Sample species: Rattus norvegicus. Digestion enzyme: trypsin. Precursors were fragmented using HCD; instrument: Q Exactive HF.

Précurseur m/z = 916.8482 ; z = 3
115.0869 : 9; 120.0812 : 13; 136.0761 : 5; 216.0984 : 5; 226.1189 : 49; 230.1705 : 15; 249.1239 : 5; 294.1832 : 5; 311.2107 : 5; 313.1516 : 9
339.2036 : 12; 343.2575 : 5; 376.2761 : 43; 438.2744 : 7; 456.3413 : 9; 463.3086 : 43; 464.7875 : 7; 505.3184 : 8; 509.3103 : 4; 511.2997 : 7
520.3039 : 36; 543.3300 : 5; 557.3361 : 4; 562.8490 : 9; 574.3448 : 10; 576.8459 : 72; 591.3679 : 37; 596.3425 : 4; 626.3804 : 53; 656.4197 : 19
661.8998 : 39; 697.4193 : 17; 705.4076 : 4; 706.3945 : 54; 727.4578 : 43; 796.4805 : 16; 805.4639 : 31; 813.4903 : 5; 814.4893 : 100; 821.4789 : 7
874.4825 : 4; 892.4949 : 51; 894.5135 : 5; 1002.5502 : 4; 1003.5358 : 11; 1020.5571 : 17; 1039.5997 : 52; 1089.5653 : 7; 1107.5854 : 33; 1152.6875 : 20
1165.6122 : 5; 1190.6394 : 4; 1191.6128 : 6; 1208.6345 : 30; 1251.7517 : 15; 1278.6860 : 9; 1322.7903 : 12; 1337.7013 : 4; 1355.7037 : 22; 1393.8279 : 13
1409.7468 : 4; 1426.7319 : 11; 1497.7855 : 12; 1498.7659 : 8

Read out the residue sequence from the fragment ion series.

For the precursor at m/z 916.8482 in charge state 3+, the neutral mass is 2747.523 Da.

y ladder (C-terminus first), start = water + proton (19.018):
y1 376.2761: +357.2583 = K(+229.16)
y2 463.3086: +87.0325 = S
y3 591.3679: +128.0593 = Q
y4 706.3945: +115.0266 = D
y5 805.4639: +99.0694 = V
y6 892.4949: +87.0310 = S
y7 1020.5571: +128.0622 = Q
y8 1107.5854: +87.0283 = S
y9 1208.6345: +101.0491 = T
y10 1355.7037: +147.0692 = F
y11 1426.7319: +71.0282 = A
y12 1497.7855: +71.0536 = A
How far from the last y ion to MH+? 1250.74 = residues left unassigned

Reading from the N-terminal end, the b series starts at a proton (1.007):
b1 343.2575: +342.2502 = L/I with the terminal +229.16
b3 543.3300: +200.0725 = a gap (could be A + E, in either order)
b4 656.4197: +113.0897 = L/I
b5 727.4578: +71.0381 = A
b6 814.4893: +87.0315 = S
b8 1039.5997: +225.1104 = a gap (could be P + Q, in either order)
b9 1152.6875: +113.0878 = L/I
b10 1251.7517: +99.0642 = V
b11 1322.7903: +71.0386 = A
b12 1393.8279: +71.0376 = A

Together the steps give (+229.16)-L(200.0725 Da)LAS(225.1104 Da)LVAAFTSQSVDQSK(+229.16), with each open stretch written as its mass. L is written for L/I.

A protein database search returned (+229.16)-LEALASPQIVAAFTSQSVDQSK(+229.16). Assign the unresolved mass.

Gap 200.0725 -> EA (200.080)
Gap 225.1104 -> PQ (225.111)
Its calculated mass is 2747.511 Da, and the precursor gives 2747.523.

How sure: 99%
Peaks accounted for: 120.0812 (immonium F), 216.0984 (int. SQ), 226.1189 (int. PQ), 230.1705 (intact tag), 249.1239 (int. FT), 313.1516 (int. SPQ), 339.2036 (int. PQI), 343.2575 (b(1)), 376.2761 (y(1)), 438.2744 (int. PQIV), 463.3086 (y(2)), 509.3103 (int. PQIVA), 543.3300 (b(3)), 574.3448 (y(3)-17), 591.3679 (y(3)), 656.4197 (b(4)), 706.3945 (y(4)), 727.4578 (b(5)), 796.4805 (b(6)-18), 805.4639 (y(5)), 814.4893 (b(6)), 874.4825 (y(6)-18), 892.4949 (y(6)), 1002.5502 (y(7)-18), 1003.5358 (y(7)-17), 1020.5571 (y(7)), 1039.5997 (b(8)), 1107.5854 (y(8)), 1152.6875 (b(9)), 1191.6128 (y(9)-17), 1208.6345 (y(9)), 1251.7517 (b(10)), 1322.7903 (b(11)), 1337.7013 (y(10)-18), 1355.7037 (y(10)), 1393.8279 (b(12)), 1426.7319 (y(11)), 1497.7855 (y(12))